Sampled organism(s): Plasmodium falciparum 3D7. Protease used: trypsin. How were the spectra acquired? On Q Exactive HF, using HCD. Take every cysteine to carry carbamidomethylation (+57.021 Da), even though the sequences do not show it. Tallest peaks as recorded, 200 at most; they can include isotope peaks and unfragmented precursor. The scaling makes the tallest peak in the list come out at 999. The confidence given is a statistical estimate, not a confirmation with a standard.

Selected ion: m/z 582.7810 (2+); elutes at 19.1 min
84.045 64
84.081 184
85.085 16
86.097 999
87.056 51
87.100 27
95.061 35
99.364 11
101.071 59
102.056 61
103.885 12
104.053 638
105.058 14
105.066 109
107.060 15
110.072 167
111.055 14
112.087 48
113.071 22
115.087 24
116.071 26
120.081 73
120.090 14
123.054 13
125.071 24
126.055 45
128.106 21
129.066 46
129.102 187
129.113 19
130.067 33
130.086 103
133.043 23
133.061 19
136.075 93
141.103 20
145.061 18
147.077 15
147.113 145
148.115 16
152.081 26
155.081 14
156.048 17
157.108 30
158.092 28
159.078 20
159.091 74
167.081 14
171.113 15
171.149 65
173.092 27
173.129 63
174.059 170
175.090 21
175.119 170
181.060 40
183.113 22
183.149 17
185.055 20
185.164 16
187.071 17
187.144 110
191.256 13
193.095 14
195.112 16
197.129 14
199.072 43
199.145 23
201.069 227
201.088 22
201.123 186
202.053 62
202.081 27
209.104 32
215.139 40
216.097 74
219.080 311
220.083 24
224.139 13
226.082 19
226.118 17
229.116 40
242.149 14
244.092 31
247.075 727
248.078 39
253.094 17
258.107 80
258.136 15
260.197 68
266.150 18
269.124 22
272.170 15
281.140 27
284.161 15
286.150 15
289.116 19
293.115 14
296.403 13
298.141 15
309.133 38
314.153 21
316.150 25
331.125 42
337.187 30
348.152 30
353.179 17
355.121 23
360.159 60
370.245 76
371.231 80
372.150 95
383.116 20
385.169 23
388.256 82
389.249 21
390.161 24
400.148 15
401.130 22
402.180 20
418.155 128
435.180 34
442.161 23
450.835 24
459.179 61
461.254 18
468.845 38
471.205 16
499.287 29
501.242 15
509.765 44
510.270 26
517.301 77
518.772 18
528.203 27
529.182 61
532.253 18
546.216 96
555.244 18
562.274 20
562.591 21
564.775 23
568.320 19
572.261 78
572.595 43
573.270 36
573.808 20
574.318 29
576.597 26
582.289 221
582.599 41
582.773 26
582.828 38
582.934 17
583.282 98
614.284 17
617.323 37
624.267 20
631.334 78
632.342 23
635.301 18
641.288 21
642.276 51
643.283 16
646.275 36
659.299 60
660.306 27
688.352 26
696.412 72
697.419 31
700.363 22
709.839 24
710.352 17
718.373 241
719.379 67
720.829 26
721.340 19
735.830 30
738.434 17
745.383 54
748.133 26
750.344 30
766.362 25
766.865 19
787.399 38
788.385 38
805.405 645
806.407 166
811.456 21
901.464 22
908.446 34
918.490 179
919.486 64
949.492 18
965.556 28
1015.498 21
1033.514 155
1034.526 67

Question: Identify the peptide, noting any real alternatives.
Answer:
1) MDISSNEQIK, 0.99

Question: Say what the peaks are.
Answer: 84.045 imm. E-H2O; 84.081 imm. K-NH3; 85.085 imm. K-NH3 M+1; 86.097 imm. L/I; 87.056 imm. N; 87.100 imm. L/I M+1; 101.071 imm. Q; 102.056 imm. E; 104.053 imm. M; 129.102 y1-H2O+; 130.086 y1-NH3+; 147.113 y1+; 148.115 y1+ M+1; 173.129 int IS-CO; 183.113 int IS-H2O; 201.123 int IS; 202.081 int SN; 216.097 int NE-CO; 219.080 a2+; 220.083 a2+ M+1; 226.082 int NE-H2O; 229.116 int DI; 242.149 int QI; 244.092 int NE; 247.075 b2+; 248.078 b2+ M+1; 258.107 int EQ; 260.197 y2+; 289.116 int SSN; 298.141 int DIS-H2O; 316.150 int DIS; 331.125 int SNE; 360.159 b3+; 370.245 y3-H2O+; 371.231 y3-NH3+; 372.150 int NEQ; 388.256 y3+; 418.155 int SSNE; 499.287 y4-H2O+; 517.301 y4+; 700.363 y6-H2O+; 718.373 y6+; 719.379 y6+ M+1; 787.399 y7-H2O+; 788.385 y7-NH3+; 805.405 y7+; 806.407 y7+ M+1; 901.464 y8-NH3+; 918.490 y8+; 919.486 y8+ M+1; 1015.498 y9-H2O+; 1033.514 y9+; 1034.526 y9+ M+1

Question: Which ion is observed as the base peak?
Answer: That's imm. L/I at m/z 86.097, in other words the immonium ion of leucine or isoleucine.

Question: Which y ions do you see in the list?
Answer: y1, y2, y3, y4, y6, y7, y8 and y9.